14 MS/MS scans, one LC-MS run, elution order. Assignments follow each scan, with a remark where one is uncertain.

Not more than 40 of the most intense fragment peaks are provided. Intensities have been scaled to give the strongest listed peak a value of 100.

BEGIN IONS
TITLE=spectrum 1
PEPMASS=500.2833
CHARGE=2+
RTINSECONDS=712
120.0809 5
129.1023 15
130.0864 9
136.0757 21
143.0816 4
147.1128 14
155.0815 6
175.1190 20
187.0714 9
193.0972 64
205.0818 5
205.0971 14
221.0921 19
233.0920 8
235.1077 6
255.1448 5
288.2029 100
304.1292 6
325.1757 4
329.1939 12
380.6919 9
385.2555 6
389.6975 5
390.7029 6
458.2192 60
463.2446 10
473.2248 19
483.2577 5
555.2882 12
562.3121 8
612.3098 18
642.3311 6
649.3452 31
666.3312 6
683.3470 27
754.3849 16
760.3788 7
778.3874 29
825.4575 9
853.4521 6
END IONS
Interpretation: TREPGGVGVK
Estimated confidence: 0.60
Fragment matches: y1-H2O at 129.1023 | y1-NH3 at 130.0864 | y1 at 147.1128 | b8 at 754.3849 | a9 at 825.4575 | b9 at 853.4521

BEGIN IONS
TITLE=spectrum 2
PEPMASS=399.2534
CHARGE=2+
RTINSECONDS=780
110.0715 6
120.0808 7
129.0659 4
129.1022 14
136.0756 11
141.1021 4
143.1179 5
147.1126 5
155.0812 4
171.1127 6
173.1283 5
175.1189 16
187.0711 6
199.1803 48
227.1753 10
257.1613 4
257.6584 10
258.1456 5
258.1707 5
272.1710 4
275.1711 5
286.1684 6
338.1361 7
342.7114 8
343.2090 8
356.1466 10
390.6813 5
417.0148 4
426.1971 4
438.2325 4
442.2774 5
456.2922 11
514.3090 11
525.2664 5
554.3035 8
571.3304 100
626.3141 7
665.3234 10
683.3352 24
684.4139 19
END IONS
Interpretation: KLNGLPR
Estimated confidence: 0.35
Alternative assignments: KQVIGPR (prob. 0.15)
Fragment matches (first sequence): y1 at 175.1189 | y2 at 272.1710 | y4 at 442.2774
Probable co-eluting peptide: IGTSYQK (2+), giving y1 at 147.1126 | b2 at 171.1127 | y2 at 275.1711 | y3 at 438.2325 | y4 at 525.2664 | y5 at 626.3141 | y6 at 683.3352

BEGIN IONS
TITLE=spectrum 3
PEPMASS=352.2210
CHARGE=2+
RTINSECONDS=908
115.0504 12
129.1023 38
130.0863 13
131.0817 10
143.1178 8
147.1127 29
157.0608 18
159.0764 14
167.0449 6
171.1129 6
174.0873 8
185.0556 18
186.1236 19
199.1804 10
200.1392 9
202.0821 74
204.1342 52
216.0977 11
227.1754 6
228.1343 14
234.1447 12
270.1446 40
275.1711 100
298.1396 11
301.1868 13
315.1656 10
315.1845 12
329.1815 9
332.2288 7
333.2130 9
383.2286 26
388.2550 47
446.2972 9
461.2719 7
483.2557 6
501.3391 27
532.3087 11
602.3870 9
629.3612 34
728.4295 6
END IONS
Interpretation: TGVIVSK
Estimated confidence: 0.90
Modifications: none
Elemental formula: C31H58N8O10
Source protein: 40S ribosomal protein S4 (A0A0F7SUM4)
Protein positions: 192-198
Species: Phaffia rhodozyma
Residues the ladder does not order: none
Fragment matches: y1-H2O at 129.1023 | y1-NH3 at 130.0863 | a2 at 131.0817 | y1 at 147.1127 | b2 at 159.0764 | y2 at 234.1447 | y3 at 333.2130 | y4 at 446.2972 | y6 at 602.3870

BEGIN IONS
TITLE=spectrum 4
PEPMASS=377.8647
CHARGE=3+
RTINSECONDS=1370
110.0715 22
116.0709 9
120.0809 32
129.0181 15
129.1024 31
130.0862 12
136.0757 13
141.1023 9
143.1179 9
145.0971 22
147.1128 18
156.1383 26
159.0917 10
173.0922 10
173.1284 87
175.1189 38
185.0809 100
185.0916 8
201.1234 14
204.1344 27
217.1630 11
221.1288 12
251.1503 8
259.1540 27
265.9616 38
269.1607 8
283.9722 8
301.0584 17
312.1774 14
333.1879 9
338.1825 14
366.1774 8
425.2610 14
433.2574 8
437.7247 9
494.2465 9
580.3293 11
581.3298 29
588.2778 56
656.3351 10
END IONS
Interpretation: SITK(+114.04)SYYR
Estimated confidence: 0.65
Fragment matches: Y immonium at 136.0757 | a2 at 173.1284 | y1 at 175.1189 | b2 at 201.1234 | y2 at 338.1825 | y4 at 588.2778

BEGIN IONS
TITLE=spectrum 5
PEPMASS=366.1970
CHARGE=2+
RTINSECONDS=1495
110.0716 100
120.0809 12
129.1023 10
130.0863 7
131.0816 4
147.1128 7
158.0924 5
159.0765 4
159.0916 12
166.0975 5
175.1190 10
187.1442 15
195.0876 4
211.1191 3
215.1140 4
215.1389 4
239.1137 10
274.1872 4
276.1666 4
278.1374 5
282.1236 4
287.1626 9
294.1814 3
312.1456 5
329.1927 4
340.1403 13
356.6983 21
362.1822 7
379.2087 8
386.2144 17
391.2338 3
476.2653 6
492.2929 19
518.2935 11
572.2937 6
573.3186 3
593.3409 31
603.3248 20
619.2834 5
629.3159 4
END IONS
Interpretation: TGPGLMR
Estimated confidence: 0.40
Fragment matches: a2 at 131.0816 | y1-NH3 at 158.0924 | b2 at 159.0765 | y1 at 175.1190 | y5++ at 287.1626 | y4 at 476.2653 | y5 at 573.3186
Probable co-eluting peptide: TGWGPGR (2+), giving y3 at 329.1927 | y4 at 386.2144 | y5 at 572.2937 | y6 at 629.3159

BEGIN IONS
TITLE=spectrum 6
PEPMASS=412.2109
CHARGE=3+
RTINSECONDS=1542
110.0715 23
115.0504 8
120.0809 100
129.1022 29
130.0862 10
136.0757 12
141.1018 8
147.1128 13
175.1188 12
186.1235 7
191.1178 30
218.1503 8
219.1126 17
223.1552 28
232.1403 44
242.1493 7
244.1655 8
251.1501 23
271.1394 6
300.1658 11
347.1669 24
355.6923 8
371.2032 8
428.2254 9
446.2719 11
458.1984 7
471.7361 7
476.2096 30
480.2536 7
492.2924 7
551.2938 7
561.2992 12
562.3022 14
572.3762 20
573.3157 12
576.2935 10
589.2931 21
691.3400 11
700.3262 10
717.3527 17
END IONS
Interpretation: not identified

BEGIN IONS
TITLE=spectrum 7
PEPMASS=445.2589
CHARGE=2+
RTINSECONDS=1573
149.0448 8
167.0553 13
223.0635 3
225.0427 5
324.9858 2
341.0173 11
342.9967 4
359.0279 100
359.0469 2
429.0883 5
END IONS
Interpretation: TALITGGTR
Estimated confidence: 0.35
Fragment matches: nothing assigned

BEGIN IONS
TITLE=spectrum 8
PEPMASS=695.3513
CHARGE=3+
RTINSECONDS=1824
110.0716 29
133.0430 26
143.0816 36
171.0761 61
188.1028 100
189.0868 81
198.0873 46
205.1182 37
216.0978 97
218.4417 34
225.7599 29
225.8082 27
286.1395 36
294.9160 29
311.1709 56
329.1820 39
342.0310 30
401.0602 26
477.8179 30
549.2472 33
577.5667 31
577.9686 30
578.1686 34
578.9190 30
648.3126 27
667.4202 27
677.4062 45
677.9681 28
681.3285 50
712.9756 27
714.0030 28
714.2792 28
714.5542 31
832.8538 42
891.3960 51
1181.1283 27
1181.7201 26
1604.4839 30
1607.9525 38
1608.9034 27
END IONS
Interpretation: unassigned

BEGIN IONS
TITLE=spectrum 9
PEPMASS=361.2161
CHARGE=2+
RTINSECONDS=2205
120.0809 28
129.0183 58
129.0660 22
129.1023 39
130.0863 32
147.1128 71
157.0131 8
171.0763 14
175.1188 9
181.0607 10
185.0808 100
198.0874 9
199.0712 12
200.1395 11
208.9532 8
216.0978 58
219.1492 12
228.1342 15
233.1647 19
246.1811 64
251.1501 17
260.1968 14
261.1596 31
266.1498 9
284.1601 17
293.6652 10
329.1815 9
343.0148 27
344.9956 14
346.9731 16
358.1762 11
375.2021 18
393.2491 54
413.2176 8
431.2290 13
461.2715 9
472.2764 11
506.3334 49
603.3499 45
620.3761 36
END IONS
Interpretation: unassigned

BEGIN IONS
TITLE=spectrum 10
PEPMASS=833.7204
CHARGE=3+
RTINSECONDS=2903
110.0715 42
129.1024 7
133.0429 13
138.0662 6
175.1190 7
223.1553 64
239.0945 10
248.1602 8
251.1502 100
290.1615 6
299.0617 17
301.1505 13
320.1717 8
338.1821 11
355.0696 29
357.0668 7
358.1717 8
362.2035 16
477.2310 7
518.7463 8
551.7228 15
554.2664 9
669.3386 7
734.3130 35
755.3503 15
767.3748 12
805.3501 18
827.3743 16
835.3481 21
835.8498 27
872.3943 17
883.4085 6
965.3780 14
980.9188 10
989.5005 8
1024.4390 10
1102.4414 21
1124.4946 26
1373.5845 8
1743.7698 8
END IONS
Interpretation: none found

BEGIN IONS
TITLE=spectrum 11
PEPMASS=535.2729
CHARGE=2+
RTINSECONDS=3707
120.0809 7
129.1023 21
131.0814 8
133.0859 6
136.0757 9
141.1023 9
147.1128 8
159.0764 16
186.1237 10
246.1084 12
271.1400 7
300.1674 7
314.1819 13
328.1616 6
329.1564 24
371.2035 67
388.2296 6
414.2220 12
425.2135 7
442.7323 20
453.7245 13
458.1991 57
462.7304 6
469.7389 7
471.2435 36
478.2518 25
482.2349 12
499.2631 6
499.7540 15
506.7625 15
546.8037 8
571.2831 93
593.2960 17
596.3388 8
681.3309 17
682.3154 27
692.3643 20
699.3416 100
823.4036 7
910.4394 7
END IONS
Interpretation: not identified
Part of the spectrum fits: TGSMVSDMLK (2+), giving y1 at 147.1128 | b2 at 159.0764 | b3 at 246.1084 | y5 at 593.2960 | y6 at 692.3643 | y7 at 823.4036 | y8 at 910.4394

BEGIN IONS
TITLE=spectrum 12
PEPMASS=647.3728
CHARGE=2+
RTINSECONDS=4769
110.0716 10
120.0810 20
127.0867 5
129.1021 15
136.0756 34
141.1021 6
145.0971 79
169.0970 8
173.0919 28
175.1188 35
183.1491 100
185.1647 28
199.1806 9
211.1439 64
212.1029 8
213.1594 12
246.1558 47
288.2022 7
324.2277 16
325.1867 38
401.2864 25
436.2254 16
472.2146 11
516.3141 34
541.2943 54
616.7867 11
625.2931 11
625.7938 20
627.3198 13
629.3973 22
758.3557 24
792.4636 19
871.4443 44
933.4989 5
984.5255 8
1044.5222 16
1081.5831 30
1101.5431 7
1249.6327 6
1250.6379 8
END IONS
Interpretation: VLPILMSHIDR
Estimated confidence: 0.95
Modifications: none
Elemental formula: C58H100N16O15S
Source protein: Karyopherin (Importin) beta 3 (A0A0F7SUH8)
Protein positions: 1034-1044
Species: Phaffia rhodozyma
Residues the ladder does not order: V1-L2, S7-D10
Fragment matches: H immonium at 110.0716 | y1 at 175.1188 | a2 at 185.1647 | b2 at 213.1594 | int(LPI) at 324.2277 | y7++ at 436.2254 | y9++ at 541.2943 | y5 at 627.3198 | y6 at 758.3557 | y7 at 871.4443 | y8 at 984.5255 | y9 at 1081.5831
Probable co-eluting peptide: TAPINPASSTEKHEEAQYLDLIR (4+), giving b2 at 173.0919 | y2 at 288.2022 | y3 at 401.2864 | y4 at 516.3141 | y5 at 629.3973 | y6 at 792.4636 | y10 at 1249.6327

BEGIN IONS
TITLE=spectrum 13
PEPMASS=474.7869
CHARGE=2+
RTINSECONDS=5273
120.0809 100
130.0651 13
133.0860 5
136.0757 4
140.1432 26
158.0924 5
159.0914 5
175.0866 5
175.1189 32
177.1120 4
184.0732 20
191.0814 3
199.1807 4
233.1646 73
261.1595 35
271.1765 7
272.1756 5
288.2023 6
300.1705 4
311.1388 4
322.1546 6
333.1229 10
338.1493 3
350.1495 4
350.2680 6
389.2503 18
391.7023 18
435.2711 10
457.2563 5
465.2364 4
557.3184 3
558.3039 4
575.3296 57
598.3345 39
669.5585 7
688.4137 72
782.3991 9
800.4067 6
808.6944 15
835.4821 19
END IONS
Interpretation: LFIWTLR
Estimated confidence: 0.98
Modifications: none
Elemental formula: C48H73N11O9
Source protein: GDP-L-fucose synthase (A0A0F7SQF7)
Protein positions: 228-234
Species: Phaffia rhodozyma
Residues the ladder does not order: none
Fragment matches: F immonium at 120.0809 | y1-NH3 at 158.0924 | W immonium at 159.0914 | y1 at 175.1189 | a2 at 233.1646 | b2 at 261.1595 | y2-NH3 at 271.1765 | int(IW-CO) at 272.1756 | y2 at 288.2023 | int(IW) at 300.1705 | y3 at 389.2503 | y4-H2O at 557.3184 | y4-NH3 at 558.3039 | y4 at 575.3296 | y5 at 688.4137 | y6 at 835.4821

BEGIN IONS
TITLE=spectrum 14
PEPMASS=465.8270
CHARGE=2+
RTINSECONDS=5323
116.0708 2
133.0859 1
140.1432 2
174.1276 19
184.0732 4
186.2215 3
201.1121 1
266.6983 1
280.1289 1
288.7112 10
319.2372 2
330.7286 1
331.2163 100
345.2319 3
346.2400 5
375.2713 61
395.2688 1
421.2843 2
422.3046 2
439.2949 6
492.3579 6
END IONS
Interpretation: no reliable match

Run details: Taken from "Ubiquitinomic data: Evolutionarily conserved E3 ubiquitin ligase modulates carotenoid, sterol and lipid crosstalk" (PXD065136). Material from Phaffia rhodozyma was analysed. Sample conditions: strain: CBS 6938; genotype: wild type; material: cells; time: 12 h culture; extract: K-ε-GG ubiquitin remnant peptide enrichment. Cleavage enzyme: trypsin. Fragment spectra were generated by HCD and measured on Q Exactive HF-X.